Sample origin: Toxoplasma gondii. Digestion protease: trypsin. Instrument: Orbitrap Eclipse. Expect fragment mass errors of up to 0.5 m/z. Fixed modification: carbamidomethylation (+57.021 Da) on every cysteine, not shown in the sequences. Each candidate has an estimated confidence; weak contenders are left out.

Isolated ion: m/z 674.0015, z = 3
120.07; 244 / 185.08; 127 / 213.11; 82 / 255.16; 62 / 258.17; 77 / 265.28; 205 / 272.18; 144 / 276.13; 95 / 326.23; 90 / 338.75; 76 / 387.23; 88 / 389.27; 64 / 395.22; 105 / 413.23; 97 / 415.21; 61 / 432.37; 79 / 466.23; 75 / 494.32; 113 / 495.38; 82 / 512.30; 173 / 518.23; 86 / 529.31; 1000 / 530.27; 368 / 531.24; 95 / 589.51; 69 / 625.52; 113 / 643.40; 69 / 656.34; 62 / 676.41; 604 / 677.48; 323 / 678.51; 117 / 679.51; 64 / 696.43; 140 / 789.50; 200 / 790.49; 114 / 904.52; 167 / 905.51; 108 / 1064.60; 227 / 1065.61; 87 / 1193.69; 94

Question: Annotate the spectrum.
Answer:
529.31: y4
676.41: y5
677.48: y5 13C
120.07: F immonium
1064.60: y8
265.28: y4^2
789.50: y6
512.30: b5-18 or y4-17
904.52: y7
272.18: y2
696.43: b7-18
790.49: y6 13C
625.52: b6-18
905.51: y7 13C
395.22: y6^2
413.23: b4-18
1193.69: y9
326.23: b3-18
1065.61: y8 13C
213.11: b2-18
432.37: y3
338.75: y5^2
643.40: b6
255.16: y2-17
415.21: y3-17

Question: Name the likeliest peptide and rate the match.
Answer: ETLSVLALECDIFPCPR 99%

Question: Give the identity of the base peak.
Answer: m/z 529.31, ion y4, the last 4 residues (PCPR), charge 1+.

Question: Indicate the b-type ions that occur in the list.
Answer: b6.